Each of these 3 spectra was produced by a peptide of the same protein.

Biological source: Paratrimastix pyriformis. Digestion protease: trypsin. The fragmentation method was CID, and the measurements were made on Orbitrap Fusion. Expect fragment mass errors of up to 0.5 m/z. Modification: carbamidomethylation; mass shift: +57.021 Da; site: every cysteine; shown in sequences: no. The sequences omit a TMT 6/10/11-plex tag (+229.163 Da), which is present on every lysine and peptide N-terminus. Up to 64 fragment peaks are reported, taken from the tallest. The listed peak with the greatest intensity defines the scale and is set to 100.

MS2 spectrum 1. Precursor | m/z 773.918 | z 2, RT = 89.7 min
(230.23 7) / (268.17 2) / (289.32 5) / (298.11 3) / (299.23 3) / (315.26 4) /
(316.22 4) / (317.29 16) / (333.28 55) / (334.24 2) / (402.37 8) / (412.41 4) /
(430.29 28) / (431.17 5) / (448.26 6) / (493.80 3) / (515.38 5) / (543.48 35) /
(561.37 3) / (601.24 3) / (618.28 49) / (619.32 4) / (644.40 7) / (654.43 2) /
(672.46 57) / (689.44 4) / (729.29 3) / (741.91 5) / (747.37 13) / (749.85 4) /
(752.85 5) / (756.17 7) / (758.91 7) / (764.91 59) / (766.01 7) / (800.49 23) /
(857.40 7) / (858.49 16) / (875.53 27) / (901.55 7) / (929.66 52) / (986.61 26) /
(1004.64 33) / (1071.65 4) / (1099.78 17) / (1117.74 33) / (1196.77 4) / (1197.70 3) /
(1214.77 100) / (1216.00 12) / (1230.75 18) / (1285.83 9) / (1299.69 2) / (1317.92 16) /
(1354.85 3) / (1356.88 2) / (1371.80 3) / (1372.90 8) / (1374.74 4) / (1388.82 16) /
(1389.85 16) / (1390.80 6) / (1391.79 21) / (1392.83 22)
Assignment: SLLEQEGLDASR
Assignment confidence: 99%
Ions assigned:
  289.32 a1
  315.26 y3-H2O
  317.29 b1
  333.28 y3
  402.37 a2
  412.41 b2-H2O
  430.29 y4-H2O or b2
  448.26 y4
  515.38 a3
  543.48 b3
  561.37 y5
  618.28 y6
  619.32 y6 iso1
  654.43 b4-H2O
  672.46 b4
  747.37 y7
  764.91 parent-H2O 2+
  800.49 b5
  858.49 y8-NH3
  875.53 y8
  929.66 b6
  986.61 b7
  1004.64 y9
  1099.78 b8
  1117.74 y10
  1196.77 b9-H2O
  1214.77 b9
  1230.75 y11
  1285.83 b10
  1354.85 b11-H2O
  1372.90 b11

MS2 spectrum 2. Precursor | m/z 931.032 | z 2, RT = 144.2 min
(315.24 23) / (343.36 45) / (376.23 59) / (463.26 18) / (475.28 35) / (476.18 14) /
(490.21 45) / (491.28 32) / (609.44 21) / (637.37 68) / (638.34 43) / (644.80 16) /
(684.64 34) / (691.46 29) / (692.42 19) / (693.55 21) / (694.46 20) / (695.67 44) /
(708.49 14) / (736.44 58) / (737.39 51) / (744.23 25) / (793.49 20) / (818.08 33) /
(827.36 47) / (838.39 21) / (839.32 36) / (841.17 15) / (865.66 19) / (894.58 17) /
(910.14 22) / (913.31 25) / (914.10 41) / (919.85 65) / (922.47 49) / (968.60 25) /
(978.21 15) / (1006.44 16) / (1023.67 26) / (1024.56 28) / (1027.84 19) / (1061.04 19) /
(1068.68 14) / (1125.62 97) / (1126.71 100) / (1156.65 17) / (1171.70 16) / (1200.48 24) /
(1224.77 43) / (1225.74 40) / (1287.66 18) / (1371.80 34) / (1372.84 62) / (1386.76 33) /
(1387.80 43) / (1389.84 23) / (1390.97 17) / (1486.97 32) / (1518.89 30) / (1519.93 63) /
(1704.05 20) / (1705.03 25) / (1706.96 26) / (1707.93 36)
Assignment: LFFVGTEFSEVK
Assignment confidence: 99%
Ions assigned:
  315.24 a1
  343.36 b1
  376.23 y1
  475.28 y2
  476.18 y2 iso1
  490.21 b2
  609.44 a3
  637.37 b3
  691.46 y4
  708.49 a4
  736.44 b4
  793.49 b5
  838.39 y5
  894.58 b6
  1023.67 b7
  1068.68 y7
  1125.62 y8
  1224.77 y9
  1225.74 y9 iso1
  1371.80 y10
  1386.76 b10
  1518.89 y11

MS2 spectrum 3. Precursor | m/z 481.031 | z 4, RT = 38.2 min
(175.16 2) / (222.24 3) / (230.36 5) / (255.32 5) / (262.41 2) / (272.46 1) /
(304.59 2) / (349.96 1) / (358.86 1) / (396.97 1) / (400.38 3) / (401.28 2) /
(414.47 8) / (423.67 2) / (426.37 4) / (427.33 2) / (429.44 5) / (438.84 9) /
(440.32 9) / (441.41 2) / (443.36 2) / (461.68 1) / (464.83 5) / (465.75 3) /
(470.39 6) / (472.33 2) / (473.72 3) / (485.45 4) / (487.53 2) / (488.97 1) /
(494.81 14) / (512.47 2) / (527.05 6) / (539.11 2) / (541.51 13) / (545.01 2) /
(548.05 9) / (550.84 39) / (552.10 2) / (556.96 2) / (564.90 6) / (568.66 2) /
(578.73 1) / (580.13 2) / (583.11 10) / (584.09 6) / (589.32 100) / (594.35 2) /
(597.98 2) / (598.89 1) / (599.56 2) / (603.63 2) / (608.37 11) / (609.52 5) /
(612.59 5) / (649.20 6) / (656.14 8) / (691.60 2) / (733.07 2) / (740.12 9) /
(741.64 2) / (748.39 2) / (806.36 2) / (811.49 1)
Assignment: GRPASEEKPAPAPR
Assignment confidence: 99%
Ions assigned:
  175.16 y1
  222.24 b2 2+
  438.84 b8 3+
  440.32 y4
  441.41 y4 iso1
  494.81 b10 3+
  548.05 y8 2+
  550.84 b12 3+
  583.11 b13 3+
  594.35 b4-NH3
  608.37 y6
  609.52 y6 iso1
  612.59 y9 2+
  656.14 y10 2+
  740.12 y12 2+
  741.64 b10 2+

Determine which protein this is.
Alpha/beta-glucosidase agdc (PAPYR_7797, A0ABQ8UG69).

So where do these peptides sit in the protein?
GRPASEEKPAPAPR (34-47), LFFVGTEFSEVK (78-89), SLLEQEGLDASR (300-311).

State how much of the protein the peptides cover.
Residue count: 38 covered of 619 total (6%).